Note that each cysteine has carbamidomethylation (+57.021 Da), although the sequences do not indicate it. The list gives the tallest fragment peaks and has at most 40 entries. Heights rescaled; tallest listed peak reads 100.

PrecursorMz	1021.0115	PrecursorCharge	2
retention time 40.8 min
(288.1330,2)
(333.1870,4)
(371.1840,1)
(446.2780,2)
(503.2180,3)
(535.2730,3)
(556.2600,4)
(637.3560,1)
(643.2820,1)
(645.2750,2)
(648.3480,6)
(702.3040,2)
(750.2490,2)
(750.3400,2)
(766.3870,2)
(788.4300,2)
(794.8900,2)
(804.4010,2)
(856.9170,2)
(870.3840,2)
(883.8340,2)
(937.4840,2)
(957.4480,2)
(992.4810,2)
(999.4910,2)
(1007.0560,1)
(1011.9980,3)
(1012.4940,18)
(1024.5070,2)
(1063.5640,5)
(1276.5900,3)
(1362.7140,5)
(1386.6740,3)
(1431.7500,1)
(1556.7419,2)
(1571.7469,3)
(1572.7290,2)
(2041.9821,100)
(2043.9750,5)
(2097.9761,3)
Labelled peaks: y4 535.2730, y5 648.3480, y9 1063.5640, y12 1362.7140, y15²⁺ 804.4010, y13-H2O 1431.7500, b5-H2O 503.2180, b13-H2O 1276.5900, parent-H2O²⁺ 1011.9980, parent-NH3²⁺ 1012.4940
Top hit: TFNASASGLENTTVLCISR
Confidence in the match: 0.90
Elemental formula: C85H141N25O31S; Monoisotopic mass: 2039.9946 Da; Precursor error: +6.8 ppm; Share of listed intensity explained: 23%; Cleavages seen: 5 of 18; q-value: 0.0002; Protein match: Thiol peroxidase (tpx, A0A1M7CG98); Protein positions: 66-84; Measured neutral mass: 2040.008 Da; Stretches of unproven order: T1-A4, S5-S7, G8-E10, N11-V14, C16-R19

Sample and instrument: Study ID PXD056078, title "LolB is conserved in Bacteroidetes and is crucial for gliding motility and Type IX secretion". The sample comes from Flavobacterium johnsoniae. Outer membrane fractions of Flavobacterium johnsoniae wild type and lolA1 or lolB1 deletion strains grown in rich CYE medium were compared by label-free proteomics. The aim was to see which outer membrane proteins and lipoproteins, especially gliding and Type IX secretion components, depend on LolA1 and LolB1. Protease: trypsin. Spectra from timsTOF Pro.